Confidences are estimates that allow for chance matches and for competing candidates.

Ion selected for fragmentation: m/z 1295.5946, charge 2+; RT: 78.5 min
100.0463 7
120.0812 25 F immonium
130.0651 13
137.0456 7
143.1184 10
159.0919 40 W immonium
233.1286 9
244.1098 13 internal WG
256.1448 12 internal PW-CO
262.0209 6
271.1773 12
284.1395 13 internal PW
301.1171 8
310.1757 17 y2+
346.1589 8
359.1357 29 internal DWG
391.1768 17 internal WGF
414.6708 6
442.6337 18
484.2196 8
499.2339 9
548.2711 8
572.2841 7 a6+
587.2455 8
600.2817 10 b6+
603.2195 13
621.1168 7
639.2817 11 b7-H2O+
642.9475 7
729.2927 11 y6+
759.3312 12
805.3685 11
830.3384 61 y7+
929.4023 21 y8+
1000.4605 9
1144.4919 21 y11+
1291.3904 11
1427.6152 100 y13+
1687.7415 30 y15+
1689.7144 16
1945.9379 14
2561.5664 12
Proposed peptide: GAGIDWGFVPYPWGSAVTC(cam)SGDYK
Confidence: fairly confident, 90%
Modifications: carbamidomethylation on C19
Precursor error: +4.3 ppm
Explained intensity: 64%
Cleavages seen: 8 of 23
Measured neutral mass: 2589.175 Da

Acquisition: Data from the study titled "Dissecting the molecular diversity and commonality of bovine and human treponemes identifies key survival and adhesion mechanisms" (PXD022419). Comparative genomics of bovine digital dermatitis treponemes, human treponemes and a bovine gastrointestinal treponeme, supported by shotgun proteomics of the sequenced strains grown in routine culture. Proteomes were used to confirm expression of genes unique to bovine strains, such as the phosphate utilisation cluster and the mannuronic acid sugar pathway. Sample conditions: material: cell pellet. The peptides result from digestion with trypsin. Which instrument? Q Exactive.